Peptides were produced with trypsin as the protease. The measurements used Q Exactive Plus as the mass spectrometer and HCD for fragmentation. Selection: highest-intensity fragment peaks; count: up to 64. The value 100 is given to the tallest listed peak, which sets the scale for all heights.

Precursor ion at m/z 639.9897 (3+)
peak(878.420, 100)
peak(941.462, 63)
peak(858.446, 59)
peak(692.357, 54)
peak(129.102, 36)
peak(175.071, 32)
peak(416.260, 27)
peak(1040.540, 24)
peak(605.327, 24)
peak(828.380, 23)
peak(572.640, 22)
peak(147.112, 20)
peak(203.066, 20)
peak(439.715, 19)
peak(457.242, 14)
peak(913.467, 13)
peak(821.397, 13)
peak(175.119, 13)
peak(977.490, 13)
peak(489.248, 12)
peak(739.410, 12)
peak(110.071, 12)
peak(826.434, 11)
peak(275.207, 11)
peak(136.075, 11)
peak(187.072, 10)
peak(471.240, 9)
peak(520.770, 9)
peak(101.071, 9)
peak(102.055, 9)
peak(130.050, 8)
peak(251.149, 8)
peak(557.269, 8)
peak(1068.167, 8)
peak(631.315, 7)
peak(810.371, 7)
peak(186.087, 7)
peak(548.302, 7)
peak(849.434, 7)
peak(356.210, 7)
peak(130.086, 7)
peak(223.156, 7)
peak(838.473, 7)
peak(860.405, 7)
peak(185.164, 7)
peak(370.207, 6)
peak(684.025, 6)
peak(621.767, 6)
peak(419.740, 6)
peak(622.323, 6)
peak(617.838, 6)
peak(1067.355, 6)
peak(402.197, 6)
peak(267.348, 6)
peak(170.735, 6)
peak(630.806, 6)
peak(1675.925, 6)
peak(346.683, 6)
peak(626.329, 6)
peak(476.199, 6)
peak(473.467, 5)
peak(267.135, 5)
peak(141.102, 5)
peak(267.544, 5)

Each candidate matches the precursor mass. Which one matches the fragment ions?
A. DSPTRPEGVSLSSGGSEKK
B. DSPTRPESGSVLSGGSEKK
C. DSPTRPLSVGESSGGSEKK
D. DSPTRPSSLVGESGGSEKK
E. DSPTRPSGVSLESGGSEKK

Answer: D
A count of matched b and y ions gives 9 for A, 9 for B, 9 for C, 19 for D and 10 for E.

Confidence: 0.99
Fragment assignments: 102.055: Imm-E; 129.102: y1-H2O; 130.086: y1-NH3; 147.112: y1; 175.071: a2; 187.072: int GE; 203.066: b2; 275.207: y2; 346.683: y7^2; 402.197: y8-H2O^2; 439.715: y9^2; 471.240: b9^2; 489.248: y10^2; 520.770: b10^2; 548.302: y5; 557.269: b5; 605.327: y6; 626.329: int PTRPSS; 692.357: y7; 810.371: b8-H2O; 821.397: y8; 828.380: b8; 849.434: y17-H2O^2; 858.446: y17^2; 860.405: y9-H2O; 878.420: y9; 913.467: a9; 941.462: b9; 977.490: y10; 1040.540: b10